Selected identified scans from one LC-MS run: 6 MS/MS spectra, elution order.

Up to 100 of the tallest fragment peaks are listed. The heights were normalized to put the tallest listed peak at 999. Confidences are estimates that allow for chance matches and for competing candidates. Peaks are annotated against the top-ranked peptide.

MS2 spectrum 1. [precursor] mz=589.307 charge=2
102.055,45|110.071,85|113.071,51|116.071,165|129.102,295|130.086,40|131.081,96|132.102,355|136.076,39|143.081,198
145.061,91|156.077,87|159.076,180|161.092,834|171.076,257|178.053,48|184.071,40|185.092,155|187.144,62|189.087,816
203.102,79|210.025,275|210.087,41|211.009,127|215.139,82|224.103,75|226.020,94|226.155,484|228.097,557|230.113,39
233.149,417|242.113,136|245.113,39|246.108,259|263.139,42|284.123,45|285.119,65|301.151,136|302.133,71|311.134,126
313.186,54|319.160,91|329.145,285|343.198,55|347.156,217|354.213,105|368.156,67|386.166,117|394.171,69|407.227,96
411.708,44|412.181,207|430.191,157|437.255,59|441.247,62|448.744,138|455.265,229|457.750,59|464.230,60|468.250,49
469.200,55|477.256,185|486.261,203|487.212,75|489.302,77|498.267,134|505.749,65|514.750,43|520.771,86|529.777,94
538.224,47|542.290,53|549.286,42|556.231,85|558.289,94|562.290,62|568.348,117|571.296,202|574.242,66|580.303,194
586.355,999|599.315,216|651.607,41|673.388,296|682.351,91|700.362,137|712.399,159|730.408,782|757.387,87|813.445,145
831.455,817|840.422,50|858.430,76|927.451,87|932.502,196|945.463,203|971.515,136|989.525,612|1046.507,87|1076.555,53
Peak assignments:
132.10  y1
233.15  y2
489.30  y5
586.36  y6
673.39  y7
730.41  y8
831.46  y9
932.50  y10
989.53  y11
1076.56  y12
189.09  b2
246.11  b3
347.16  b4
945.46  b11
1046.51  b12
215.14  y2-H2O
343.20  y4-H2O
568.35  y6-H2O
712.40  y8-H2O
813.45  y9-H2O
407.23  y9-H2O++
457.75  y10-H2O++
971.52  y11-H2O
486.26  y11-H2O++
529.78  y12-H2O++
171.08  b2-H2O
228.10  b3-H2O
329.15  b4-H2O
430.19  b5-H2O
487.21  b6-H2O
574.24  b7-H2O
927.45  b11-H2O
464.23  b11-H2O++
514.75  b12-H2O++
161.09  a2
319.16  a4
580.30  prec-H2O++
131.08  GT-CO internal
145.06  SG internal
159.08  GT internal
185.09  SP internal
203.10  TT internal
224.10  GSP-H2O internal
226.16  PK internal
230.11  GAT internal
242.11  GSP internal
313.19  SPK internal
354.21  PKGA internal
Top hit: TSGTTGSPKGATL, probability 99%
Molecular formula: C48H84N14O20
Source protein: Medium-chain acyl-CoA ligase ACSF2, mitochondrial (ACSF2, Q96CM8)
Species: Homo sapiens

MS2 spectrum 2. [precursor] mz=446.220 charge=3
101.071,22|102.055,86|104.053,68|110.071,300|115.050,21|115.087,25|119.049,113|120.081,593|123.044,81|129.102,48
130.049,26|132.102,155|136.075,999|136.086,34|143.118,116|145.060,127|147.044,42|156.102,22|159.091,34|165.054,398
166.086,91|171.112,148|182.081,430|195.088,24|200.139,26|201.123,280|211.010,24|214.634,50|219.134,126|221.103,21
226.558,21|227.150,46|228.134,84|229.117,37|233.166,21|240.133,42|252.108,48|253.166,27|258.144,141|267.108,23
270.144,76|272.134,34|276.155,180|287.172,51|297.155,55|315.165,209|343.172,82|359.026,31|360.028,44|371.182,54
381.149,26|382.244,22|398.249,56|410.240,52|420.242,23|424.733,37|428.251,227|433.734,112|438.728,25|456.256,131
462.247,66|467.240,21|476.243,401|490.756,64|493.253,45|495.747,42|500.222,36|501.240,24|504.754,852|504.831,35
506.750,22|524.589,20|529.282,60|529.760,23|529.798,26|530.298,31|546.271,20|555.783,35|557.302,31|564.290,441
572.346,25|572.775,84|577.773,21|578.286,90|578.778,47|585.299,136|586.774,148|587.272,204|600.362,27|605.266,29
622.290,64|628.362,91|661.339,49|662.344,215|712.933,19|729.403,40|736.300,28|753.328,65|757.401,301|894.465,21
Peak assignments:
182.08  y1
398.25  b3
529.28  b4
628.36  b5
757.40  b6
894.47  b7
476.24  b8++
504.75  b9++
578.29  b10++
253.17  b2-NH3
438.73  b7-H2O++
467.24  b8-H2O++
495.75  b9-H2O++
600.36  a5
729.40  a6
115.05  GG internal
195.09  HG internal
201.12  VE-CO internal
229.12  VE internal
252.11  HGG internal
267.11  EH internal
381.15  EHGG internal
101.07  immonium Q
102.06  immonium E
104.05  immonium M
110.07  immonium H
120.08  immonium F
136.08  immonium Y
Top hit: IRQMVEHGGFY, probability 99%
Molecular formula: C60H89N17O16S
Source protein: Cytoplasmic dynein 1 heavy chain 1 (DYNC1H1, Q14204)
Species: Homo sapiens
Probably co-isolated: DRAIEMERGNF/3 at m/z 446.55, with y1 166.09, b2 272.13, b3 343.17, b4 456.26, y4 493.25, b5 585.30, y5 622.29, y6 753.33

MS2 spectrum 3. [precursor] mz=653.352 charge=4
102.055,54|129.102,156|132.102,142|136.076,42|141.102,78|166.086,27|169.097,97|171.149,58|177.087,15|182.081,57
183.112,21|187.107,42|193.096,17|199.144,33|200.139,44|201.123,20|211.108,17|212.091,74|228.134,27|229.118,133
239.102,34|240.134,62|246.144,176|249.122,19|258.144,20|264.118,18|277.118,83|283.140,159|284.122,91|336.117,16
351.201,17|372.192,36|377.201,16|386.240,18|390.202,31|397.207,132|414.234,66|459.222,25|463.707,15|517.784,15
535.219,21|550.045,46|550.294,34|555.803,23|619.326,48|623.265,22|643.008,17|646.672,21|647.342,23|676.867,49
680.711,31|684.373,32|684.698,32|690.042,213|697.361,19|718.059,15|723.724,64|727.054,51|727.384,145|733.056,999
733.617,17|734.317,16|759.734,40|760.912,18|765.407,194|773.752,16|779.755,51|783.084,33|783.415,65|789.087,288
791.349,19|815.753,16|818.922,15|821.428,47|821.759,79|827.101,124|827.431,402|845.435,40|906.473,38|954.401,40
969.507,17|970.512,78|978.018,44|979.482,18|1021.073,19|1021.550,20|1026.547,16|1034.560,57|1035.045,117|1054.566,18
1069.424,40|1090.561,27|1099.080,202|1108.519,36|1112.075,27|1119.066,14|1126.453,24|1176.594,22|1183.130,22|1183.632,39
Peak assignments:
132.10  y1
246.14  y2
414.23  y4
258.14  b2
386.24  b3
845.44  b7
619.33  b16+++
978.02  b17++
1034.56  b18++
690.04  b18+++
1099.08  b19++
733.06  b19+++
765.41  b20+++
1183.13  b21++
789.09  b21+++
827.10  b22+++
229.12  y2-NH3
397.21  y4-NH3
240.13  b2-H2O
228.13  b4-H2O++
827.43  b7-H2O
969.51  b17-NH3++
1090.56  b19-NH3++
141.10  PA-CO internal
169.10  PA internal
283.14  PAN internal
102.06  immonium E
1183.63  b21++ M+1
Top hit: KEKSEKDLEQRRAAGEVLEPANL, probability 90%
Molecular formula: C110H188N34O39
Source protein: V-type proton ATPase subunit D (ATP6V1D, Q9Y5K8)
Species: Homo sapiens

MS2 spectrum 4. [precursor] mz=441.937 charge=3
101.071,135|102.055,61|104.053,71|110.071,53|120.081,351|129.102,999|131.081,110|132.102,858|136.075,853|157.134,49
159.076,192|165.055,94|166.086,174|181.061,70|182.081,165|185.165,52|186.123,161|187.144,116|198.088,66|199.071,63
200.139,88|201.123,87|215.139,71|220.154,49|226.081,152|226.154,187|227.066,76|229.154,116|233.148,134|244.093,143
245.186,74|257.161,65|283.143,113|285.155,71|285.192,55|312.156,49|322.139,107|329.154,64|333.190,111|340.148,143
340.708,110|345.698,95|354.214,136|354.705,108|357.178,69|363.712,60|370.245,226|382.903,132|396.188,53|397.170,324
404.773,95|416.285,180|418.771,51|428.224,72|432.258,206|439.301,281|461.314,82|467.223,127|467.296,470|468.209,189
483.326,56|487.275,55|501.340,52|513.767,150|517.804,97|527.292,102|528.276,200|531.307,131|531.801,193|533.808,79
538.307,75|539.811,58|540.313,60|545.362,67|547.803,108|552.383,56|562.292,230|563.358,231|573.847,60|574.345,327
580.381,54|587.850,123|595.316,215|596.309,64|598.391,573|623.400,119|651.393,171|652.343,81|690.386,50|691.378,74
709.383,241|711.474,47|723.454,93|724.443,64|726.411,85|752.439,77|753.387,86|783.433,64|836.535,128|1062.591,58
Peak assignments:
132.10  y1
245.19  y2
501.34  y5
598.39  y6
711.47  y7
244.09  b2
357.18  b3
726.41  b7
363.71  b7++
540.31  b11++
226.08  b2-H2O
227.07  b2-NH3
340.15  b3-NH3
396.19  b4-H2O
397.17  b4-NH3
467.22  b5-H2O
468.21  b5-NH3
595.32  b6-H2O
596.31  b6-NH3
709.38  b7-NH3
354.71  b7-H2O++
1062.59  b11-NH3
531.31  b11-H2O++
531.80  b11-NH3++
587.85  b12-H2O++
101.07  a1
257.16  GAK internal
354.21  PKGA internal
370.25  LGAK internal
467.30  PKGAI internal
Top hit: QDLGAKIPKGAIL, probability 99%
Molecular formula: C60H106N16O17
Source protein: Mitochondrial inner membrane m-AAA protease component AFG3L2 (AFG3L2, Q9Y4W6)
Species: Homo sapiens
Probably co-isolated: TGYFGKVL/2 at m/z 442.75, with b2 159.08, b3 322.14, y4 416.29, y5 563.36, b7 753.39

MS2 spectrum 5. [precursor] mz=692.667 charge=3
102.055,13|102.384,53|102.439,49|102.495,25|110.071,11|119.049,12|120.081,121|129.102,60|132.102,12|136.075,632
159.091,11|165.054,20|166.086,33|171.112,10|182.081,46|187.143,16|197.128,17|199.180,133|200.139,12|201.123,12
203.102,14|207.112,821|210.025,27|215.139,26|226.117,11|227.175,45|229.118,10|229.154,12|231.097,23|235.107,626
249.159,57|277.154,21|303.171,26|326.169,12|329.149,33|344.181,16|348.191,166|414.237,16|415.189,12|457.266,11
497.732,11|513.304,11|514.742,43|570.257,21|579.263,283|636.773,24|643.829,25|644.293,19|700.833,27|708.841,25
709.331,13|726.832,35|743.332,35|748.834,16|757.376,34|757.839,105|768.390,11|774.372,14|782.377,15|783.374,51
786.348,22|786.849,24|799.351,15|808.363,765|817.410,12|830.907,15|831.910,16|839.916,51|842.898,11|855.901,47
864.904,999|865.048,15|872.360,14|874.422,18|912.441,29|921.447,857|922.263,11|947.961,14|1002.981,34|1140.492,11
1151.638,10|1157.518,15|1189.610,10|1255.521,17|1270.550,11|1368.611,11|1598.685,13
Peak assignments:
182.08  y1
329.15  y2
743.33  y5
514.74  y7++
1157.52  y8
579.26  y8++
636.77  y9++
757.84  y11++
808.36  y12++
864.90  y13++
921.45  y14++
1002.98  y15++
235.11  b2
348.19  b3
874.42  b14++
947.96  b15++
1140.49  y8-NH3
570.26  y8-H2O++
1255.52  y9-NH3
1368.61  y10-NH3
748.83  y11-H2O++
1598.69  y12-NH3
799.35  y12-H2O++
855.90  y13-H2O++
912.44  y14-H2O++
207.11  a2
187.14  IT-CO internal
197.13  IT-H2O internal
199.18  II-CO internal
201.12  LD-CO internal
203.10  TE-CO internal
215.14  IT internal
227.18  II internal
229.12  LD internal
231.10  TE internal
249.16  YI-CO internal
277.15  YI internal
326.17  ITE-H2O internal
344.18  ITE internal
415.19  ERE internal
457.27  IITE internal
102.06  immonium E
120.08  immonium F
136.08  immonium Y
Top hit: AYIITELDEREREEFY, probability 99%
Molecular formula: C93H138N22O32
Source protein: V-type proton ATPase subunit D (ATP6V1D, Q9Y5K8)
Species: Homo sapiens

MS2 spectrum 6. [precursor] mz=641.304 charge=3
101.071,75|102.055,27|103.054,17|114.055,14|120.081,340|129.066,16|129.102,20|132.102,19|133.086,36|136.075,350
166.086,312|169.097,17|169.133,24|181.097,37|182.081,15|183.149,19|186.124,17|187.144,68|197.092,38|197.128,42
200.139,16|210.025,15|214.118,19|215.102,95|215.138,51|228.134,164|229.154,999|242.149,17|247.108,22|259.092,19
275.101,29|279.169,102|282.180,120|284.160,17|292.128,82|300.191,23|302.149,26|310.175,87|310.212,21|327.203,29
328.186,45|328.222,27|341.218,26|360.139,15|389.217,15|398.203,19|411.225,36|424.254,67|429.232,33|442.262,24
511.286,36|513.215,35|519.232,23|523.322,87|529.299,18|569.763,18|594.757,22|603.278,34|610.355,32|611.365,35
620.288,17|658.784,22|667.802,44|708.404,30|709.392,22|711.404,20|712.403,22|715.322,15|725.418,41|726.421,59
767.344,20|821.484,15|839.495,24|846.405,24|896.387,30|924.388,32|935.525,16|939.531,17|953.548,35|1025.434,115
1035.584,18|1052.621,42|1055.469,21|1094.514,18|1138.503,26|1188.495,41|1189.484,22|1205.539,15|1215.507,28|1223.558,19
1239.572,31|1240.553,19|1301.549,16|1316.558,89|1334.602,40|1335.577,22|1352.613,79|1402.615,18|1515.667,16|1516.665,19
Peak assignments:
166.09  y1
279.17  y2
114.06  b1
215.10  b2
328.19  b3
429.23  b4
846.41  b7
1094.51  b9
1223.56  b10
1352.61  b11
1515.67  b12
389.22  y3-H2O
197.09  b2-H2O
310.18  b3-H2O
411.23  b4-H2O
603.28  b10-H2O++
1334.60  b11-H2O
1335.58  b11-NH3
667.80  b11-H2O++
300.19  a3
360.14  TEE internal
519.23  TC[Carbamidomethyl]TR internal
101.07  immonium Q
102.06  immonium E
120.08  immonium F
136.08  immonium Y
1516.67  b12 M+1
Top hit: [Acetyl]-ATITC[Carbamidomethyl]TRFTEEYQLF, probability 99%
Molecular formula: C86H128N20O28S
Source protein: Calcium/calmodulin-dependent protein kinase type II subunit alpha (CAMK2A, Q9UQM7)
Species: Homo sapiens
Probably co-isolated: INITSPVINVPL/2 at m/z 640.38, with y1 132.10, b2 228.13, y2 229.15, y3 328.22, b3 341.22, b4 442.26, b5 529.30, b7 725.42

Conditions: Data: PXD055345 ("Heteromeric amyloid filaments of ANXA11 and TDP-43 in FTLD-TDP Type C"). Source species: Homo sapiens. Experimental condition: material: prefrontal cortex, sarkosyl-insoluble filament extract; clinical group: FTLD-TDP type C; extract: sarkosyl-insoluble, chymotrypsin digest; fraction: 1. Enzyme used for proteolysis: chymotrypsin. Measured on Q Exactive Plus (HCD).